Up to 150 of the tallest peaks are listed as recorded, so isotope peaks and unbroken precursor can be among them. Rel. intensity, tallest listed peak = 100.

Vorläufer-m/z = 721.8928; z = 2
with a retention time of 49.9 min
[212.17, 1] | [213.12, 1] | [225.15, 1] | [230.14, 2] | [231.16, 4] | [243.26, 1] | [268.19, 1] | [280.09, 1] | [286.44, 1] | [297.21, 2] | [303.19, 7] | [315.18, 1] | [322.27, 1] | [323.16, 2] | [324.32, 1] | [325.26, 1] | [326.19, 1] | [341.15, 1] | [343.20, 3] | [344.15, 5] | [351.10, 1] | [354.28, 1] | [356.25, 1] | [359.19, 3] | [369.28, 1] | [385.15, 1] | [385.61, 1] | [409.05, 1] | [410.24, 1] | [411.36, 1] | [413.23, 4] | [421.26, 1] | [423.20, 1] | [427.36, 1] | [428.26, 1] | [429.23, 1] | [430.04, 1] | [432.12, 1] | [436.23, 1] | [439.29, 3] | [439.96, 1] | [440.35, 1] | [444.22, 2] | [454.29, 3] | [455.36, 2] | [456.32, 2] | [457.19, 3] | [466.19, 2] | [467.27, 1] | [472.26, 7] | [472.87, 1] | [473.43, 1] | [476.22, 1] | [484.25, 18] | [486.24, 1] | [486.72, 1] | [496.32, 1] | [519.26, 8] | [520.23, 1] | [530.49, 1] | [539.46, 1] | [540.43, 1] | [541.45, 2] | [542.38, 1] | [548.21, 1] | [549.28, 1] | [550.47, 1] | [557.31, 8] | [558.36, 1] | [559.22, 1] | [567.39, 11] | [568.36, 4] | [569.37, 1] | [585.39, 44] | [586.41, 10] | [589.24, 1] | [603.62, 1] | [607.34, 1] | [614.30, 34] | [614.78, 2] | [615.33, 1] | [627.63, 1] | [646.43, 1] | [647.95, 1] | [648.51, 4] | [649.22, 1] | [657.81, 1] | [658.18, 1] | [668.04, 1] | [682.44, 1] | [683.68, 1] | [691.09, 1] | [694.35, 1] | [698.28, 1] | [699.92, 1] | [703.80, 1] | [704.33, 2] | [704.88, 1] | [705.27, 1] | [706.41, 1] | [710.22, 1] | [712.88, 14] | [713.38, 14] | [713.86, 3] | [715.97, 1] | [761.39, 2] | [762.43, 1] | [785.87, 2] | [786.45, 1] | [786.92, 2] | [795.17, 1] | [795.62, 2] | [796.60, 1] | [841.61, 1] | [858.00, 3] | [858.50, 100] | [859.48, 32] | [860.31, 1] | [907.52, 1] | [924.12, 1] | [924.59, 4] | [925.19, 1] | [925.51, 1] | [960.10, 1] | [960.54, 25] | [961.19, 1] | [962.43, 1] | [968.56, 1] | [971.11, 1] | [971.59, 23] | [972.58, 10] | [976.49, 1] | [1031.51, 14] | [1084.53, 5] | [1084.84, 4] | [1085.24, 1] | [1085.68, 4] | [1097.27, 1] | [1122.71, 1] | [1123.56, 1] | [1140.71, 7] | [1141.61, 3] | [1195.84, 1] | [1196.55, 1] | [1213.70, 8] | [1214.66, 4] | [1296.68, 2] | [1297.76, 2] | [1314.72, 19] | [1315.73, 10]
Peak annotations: 303.19 is y_2 +QR, 519.26 is y_4 +SE, 648.51 is y_5 +E, 761.39 is y_6 +I, 858.50 is y_7 +P, 971.59 is y_8 +L, 1084.53 is y_9 +I, 1213.70 is y_10 +E, 1314.72 is y_11 +T, 359.19 is b_3 +KTE, 472.26 is b_4 +I, 585.39 is b_5 +L, 924.59 is b_8 +PIE, 1140.71 is b_10 +SE, 1296.68 is y_11-H2O, 454.29 is b_4-H2O, 567.39 is b_5-H2O, 557.31 is a_5, 712.88 is parent-H2O++, 520.23 is y_4 13C, 586.41 is b_5 13C, 762.43 is y_6 13C, 859.48 is y_7 13C, 972.58 is y_8 13C, 1141.61 is b_10 13C, 1214.66 is y_10 13C, 1297.76 is y_11-H2O 13C, 1315.73 is y_11 13C
Assignment: KTEILPIESEQR - 0.99
Modifications: none
Formula: C62H107N17O22
Error: -4.6 ppm
Intensity explained: 59%
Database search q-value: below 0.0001
Measured neutral mass: 1441.771 Da
Order not fixed by the main ion series: S9-E10, Q11-R12

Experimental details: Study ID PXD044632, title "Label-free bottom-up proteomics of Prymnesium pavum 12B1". The sample was sourced from Prymnesium parvum. Sample details: strain: 12B1; material: lyophilized cell pellet; extract: tryptic peptides (urea/SDS lysate). Protease: trypsin. Which instrument and fragmentation? Orbitrap Fusion and CID. Fragment masses are of low resolution, good to about 0.5 m/z.